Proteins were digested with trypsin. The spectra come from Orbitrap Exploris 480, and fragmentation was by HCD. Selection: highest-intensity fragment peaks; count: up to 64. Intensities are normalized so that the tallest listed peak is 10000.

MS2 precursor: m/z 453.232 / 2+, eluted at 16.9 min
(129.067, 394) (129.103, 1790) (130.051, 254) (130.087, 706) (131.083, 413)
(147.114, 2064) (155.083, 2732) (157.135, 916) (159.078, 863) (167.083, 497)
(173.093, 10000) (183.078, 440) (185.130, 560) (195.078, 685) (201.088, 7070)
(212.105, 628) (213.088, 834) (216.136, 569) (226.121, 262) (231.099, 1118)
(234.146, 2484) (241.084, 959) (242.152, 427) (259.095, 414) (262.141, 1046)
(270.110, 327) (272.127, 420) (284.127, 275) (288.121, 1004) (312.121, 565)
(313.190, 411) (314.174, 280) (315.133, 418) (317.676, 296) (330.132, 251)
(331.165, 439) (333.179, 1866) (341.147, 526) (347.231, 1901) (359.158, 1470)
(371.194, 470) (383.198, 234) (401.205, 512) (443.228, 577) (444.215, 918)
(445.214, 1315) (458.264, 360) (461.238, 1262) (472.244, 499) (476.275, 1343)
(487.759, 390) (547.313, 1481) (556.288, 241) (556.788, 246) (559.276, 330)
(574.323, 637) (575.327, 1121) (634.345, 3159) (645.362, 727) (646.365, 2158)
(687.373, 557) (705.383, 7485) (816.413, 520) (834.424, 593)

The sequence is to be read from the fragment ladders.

The precursor appears at m/z 453.232 with charge 2+; its neutral mass is 904.449 Da.

Beginning at water plus a proton (19.018), read the y ions from the C-terminus:
y1 147.114: +128.096 = K
y2 234.146: +87.032 = S
y3 347.231: +113.085 = L/I
y4 476.275: +129.044 = E
y5 547.313: +71.038 = A
y6 634.345: +87.032 = S
y7 705.383: +71.038 = A
y8 834.424: +129.041 = E
Subtract the last y ion from the whole peptide (MH+): 71.03 = A

The b series goes from the N-terminus, and its starting value is a proton (1.007):
b2 201.088: +200.081 = possibly A + E
b3 272.127: +71.039 = A
b4 359.158: +87.031 = S

Result: AEASAELSK, 904.450 Da (calculated). These steps cannot tell L from I.

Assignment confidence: 0.99
Ions assigned: 147.114 is y1+, 234.146 is y2+, 347.231 is y3+, 476.275 is y4+, 547.313 is y5+, 634.345 is y6+, 317.676 is y6++, 705.383 is y7+, 834.424 is y8+, 201.088 is b2+, 272.127 is b3+, 359.158 is b4+, 129.103 is y1-H2O+, 130.087 is y1-NH3+, 216.136 is y2-H2O+, 458.264 is y4-H2O+, 687.373 is y7-H2O+, 816.413 is y8-H2O+, 183.078 is b2-H2O+, 341.147 is b4-H2O+, 173.093 is a2+, 331.165 is a4+, 131.083 is int. AS-CO, 159.078 is int. AS, 270.110 is int. EAS-H2O, 288.121 is int. EAS, 314.174 is int. AEL, 401.205 is int. SAEL